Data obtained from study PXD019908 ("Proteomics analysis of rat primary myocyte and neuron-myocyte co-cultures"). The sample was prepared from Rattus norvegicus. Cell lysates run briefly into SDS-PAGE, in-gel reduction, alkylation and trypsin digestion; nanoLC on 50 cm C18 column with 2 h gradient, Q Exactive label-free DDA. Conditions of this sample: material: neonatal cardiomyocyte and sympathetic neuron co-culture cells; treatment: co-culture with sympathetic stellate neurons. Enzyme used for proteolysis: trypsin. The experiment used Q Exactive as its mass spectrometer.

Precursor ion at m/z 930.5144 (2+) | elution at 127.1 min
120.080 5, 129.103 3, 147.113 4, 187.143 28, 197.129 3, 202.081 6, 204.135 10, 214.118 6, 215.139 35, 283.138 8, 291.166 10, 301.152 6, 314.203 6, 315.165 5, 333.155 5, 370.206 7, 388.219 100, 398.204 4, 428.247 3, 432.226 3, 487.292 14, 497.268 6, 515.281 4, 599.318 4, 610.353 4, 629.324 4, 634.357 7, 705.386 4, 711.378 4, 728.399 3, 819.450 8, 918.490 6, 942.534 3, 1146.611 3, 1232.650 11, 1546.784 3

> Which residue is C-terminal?
Lysine, written K.

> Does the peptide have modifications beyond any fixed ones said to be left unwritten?
None.

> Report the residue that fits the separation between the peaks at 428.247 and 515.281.
Gap of 87.034 observed, consistent with residue mass 87.032 for serine (S).

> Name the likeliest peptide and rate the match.
TLVNSISNLVNAFVPSGK (firm, 99%)

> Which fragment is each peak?
388.22  y(4)
215.14  b(2)
187.14  a(2)
487.29  y(5)
1232.65  y(12)
291.17  y(3)
204.14  y(2)
283.14  internal-VNS-H2O
819.45  y(8)
370.21  y(4)-H2O
634.36  y(6)
497.27  b(5)-H2O
301.15  internal-VNS
918.49  y(9)
202.08  internal-NS
214.12  internal-VN
314.20  b(3)
315.17  internal-NSI
120.08  imm(F)
333.16  internal-NAF
515.28  b(5)
705.39  y(7)
147.11  y(1)
610.35  b(6)-H2O
432.23  internal-VNAF
942.53  b(9)
428.25  b(4)
129.10  y(1)-H2O
197.13  b(2)-H2O

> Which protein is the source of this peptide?
Acid ceramidase (Asah1, Q6P7S1), residues 74 to 91.

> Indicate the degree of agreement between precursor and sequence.
Against the calculated m/z of 930.5149, the error is -0.5 ppm.

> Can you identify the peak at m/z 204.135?
Identity of m/z 204.135: y(2) - the last 2 residues (GK), charge 1+.